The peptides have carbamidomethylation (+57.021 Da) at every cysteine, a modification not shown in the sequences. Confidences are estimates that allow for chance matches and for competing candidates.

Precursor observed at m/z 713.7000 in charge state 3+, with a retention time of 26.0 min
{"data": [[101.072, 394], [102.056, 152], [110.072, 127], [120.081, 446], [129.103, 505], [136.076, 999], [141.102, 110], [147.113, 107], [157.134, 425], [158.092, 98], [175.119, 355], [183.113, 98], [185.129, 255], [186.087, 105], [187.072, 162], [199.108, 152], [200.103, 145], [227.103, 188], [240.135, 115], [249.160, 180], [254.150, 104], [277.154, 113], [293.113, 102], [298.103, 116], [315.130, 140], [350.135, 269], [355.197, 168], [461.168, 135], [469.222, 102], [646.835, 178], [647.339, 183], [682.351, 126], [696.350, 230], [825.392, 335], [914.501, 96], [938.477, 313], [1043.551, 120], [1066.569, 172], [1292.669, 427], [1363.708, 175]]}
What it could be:
* LAQ(deam)GEYIAPEKIENIYMR	55%
* LAQGEYIAPEKIENIYMR via the M+1 peak	45%
The extra dalton could be deamidation or an isotope peak.
Peak identities for the first candidate: y1 175.12 | y3 469.22 | y5 696.35 | y6 825.39 | y7 938.48 | y8 1066.57 | y10 1292.67 | y10^2 646.84 | y11 1363.71 | y11^2 682.35 | b2 185.13 | y1-NH3 158.09 | a2 157.13 | internal Q(deam)G 187.07 | internal PE-CO 199.11 | internal PE 227.10 | internal YI-CO 249.16 | internal YI 277.15 | internal EY 293.11 | internal GEY 350.14 | internal PEK 355.20 | imm. E 102.06 | imm. Y 136.08 | y10^2 13C 647.34

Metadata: The sample material stems from Homo sapiens. Conditions of this sample: material: breast tissue section, tumor-distant; clinical group: breast adenocarcinoma; method: label-free LC-MS/MS, Q Exactive. Digestion was done with trypsin. The data were collected using HCD fragmentation.